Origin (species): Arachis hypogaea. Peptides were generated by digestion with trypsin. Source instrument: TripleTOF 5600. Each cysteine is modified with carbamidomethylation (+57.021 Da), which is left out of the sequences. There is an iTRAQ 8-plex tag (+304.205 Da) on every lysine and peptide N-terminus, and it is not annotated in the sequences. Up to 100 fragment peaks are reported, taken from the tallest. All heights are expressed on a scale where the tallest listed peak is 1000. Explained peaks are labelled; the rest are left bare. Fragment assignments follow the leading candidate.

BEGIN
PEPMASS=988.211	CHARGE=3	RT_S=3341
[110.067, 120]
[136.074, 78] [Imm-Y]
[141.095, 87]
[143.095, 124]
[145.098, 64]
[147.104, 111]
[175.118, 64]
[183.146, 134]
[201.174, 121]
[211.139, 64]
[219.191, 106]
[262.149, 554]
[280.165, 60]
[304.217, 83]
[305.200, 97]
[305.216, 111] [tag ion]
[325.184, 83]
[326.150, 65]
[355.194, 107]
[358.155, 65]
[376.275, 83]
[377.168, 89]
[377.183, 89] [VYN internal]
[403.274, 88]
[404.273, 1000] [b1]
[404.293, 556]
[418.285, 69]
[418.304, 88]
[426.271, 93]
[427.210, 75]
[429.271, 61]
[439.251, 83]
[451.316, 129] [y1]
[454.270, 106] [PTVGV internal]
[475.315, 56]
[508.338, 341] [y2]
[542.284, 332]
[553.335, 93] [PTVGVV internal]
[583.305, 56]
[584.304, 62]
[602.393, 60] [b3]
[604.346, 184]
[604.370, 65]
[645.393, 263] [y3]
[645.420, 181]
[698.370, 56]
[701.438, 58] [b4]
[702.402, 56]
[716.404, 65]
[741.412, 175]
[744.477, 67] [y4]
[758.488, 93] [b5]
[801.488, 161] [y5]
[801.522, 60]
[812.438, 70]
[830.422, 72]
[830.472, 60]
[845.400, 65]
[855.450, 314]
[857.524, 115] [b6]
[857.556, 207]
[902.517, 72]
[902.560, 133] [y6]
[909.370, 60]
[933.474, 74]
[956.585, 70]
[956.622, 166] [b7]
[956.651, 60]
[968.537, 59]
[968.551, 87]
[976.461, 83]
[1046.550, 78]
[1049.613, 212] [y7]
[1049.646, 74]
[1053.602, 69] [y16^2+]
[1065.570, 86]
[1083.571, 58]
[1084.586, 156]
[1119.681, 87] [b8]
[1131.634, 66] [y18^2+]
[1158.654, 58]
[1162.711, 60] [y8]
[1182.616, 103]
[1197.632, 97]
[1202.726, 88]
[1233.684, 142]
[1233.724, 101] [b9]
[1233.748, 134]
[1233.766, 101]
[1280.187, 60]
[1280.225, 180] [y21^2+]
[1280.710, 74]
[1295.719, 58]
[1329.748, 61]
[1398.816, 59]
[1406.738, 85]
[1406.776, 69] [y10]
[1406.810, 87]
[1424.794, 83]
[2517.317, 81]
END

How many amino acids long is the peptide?
Peptide length = 22 residues.

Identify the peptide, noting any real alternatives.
{"VPTVGVVYNPIIDELFTGVHGK": "near certain, 99%"}

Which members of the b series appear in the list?
b1, b3, b4, b5, b6, b7, b8 and b9.

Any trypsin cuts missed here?
Missed cleavages: none.

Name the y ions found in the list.
y1, y2, y3, y4, y5, y6, y7, y8, y10, y16, y18 and y21.

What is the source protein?
inositol-phosphate phosphatase (Ahy_A04g021090, A0A445DJC2), residues 521 to 542; it is shared, with other genes numbering 1.